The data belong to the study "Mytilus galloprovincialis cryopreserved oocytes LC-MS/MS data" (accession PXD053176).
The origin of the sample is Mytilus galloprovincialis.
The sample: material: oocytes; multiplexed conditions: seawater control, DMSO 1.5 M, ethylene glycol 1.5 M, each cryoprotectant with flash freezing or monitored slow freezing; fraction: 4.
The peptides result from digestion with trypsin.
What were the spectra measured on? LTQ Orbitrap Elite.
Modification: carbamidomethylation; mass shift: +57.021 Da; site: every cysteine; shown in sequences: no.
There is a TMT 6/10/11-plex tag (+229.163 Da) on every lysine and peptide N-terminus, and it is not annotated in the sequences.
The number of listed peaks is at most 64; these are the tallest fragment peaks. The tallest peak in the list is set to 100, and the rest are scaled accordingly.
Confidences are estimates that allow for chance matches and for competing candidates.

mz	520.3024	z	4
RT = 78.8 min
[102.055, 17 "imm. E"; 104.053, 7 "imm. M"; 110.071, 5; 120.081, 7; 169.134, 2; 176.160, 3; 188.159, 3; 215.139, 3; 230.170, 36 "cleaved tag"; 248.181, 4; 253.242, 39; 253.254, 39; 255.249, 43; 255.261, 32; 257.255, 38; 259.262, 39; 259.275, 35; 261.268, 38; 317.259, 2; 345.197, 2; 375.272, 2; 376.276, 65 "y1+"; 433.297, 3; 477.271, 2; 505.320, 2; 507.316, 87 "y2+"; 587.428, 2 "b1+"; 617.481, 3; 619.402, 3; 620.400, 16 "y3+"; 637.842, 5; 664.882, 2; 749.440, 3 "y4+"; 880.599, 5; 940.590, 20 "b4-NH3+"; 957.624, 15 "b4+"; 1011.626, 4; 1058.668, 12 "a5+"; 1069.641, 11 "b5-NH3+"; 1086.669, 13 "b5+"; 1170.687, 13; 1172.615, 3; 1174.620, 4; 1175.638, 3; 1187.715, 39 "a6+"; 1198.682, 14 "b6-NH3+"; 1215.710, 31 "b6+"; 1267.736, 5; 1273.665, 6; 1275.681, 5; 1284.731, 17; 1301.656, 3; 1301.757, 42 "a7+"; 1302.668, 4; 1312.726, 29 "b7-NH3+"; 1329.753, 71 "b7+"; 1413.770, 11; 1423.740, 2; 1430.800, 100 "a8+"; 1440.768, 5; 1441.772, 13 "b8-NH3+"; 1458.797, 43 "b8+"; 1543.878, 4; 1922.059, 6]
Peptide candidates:
* KVRDEENELMK	99%
Molecular formula: C81[13C]12H159N20[15N]3O27S
Intensity explained: 60%
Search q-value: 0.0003
Stretches of unproven order: V2-D4